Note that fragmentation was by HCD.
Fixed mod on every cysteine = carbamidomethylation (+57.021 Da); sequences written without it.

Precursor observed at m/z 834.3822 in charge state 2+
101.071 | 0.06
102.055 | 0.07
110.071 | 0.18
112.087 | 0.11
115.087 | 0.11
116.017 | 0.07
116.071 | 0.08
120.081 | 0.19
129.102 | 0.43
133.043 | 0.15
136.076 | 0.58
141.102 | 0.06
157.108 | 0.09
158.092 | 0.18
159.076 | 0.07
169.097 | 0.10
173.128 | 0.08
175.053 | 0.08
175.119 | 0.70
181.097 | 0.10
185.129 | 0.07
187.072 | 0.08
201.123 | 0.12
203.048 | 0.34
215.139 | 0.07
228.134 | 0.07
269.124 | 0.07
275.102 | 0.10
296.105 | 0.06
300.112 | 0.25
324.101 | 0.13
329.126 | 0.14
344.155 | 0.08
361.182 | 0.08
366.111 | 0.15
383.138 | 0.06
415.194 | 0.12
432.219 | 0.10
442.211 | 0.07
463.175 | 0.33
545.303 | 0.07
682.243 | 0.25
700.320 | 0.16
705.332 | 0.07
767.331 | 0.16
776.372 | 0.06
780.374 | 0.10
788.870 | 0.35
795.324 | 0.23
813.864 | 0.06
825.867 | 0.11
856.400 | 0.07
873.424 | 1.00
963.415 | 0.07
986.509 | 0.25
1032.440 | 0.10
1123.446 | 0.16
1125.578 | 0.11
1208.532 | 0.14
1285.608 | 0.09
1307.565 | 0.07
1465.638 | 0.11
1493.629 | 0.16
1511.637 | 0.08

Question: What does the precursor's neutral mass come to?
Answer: The calculation (m/z − 1.00728) × 2 returns 1666.750 Da.

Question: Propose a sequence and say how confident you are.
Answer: [Acetyl]-CYCRIPACIAGER - confident, 99%

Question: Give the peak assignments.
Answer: 873.424 = y8, 175.119 = y1, 136.076 = Y immonium, 203.048 = b1, 682.243 = b4, 986.509 = y9, 795.324 = b5, 158.092 = y1-17, 1493.629 = b12, 767.331 = a5, 1123.446 = b8, 133.043 = C(cam) immonium, 366.111 = b2, 329.126 = internal-PAC, 324.101 = internal-YC, 415.194 = y4-17, 112.087 = R-17 immonium, 1465.638 = a12, 1125.578 = y10-17, 825.867 = precursor-17^2+, 432.219 = y4, 169.097 = internal-PA, 1285.608 = y11-17, 157.108 = y1-18, 187.072 = internal-GE, 361.182 = y3, 344.155 = y3-17, 175.053 = a1, 705.332 = y6, 963.415 = b7, 856.400 = y8-17, 185.129 = internal-IA, 159.076 = internal-GE-28, 545.303 = y5, 1307.565 = b10, 102.055 = E immonium, 442.211 = internal-IPAC, 141.102 = internal-PA-28, 776.372 = y7, 296.105 = internal-YC-28